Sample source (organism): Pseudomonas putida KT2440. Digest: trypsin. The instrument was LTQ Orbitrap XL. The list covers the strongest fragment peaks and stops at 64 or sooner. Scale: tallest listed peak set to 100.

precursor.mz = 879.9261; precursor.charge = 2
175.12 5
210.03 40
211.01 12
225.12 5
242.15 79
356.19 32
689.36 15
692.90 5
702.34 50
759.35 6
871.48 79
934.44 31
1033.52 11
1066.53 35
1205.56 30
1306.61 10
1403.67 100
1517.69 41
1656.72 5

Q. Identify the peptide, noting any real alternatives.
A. IQNPTGDVNMSQDLAR
Confidence: confident

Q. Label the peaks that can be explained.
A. 1403.67 -> y13 | 242.15 -> b2 | 702.34 -> y13++ | 1517.69 -> y14 | 356.19 -> b3 | 934.44 -> y8 | 1205.56 -> y11 | 689.36 -> y6 | 1033.52 -> y9 | 1306.61 -> y12 | 759.35 -> y14++ | 175.12 -> y1 | 225.12 -> b2-NH3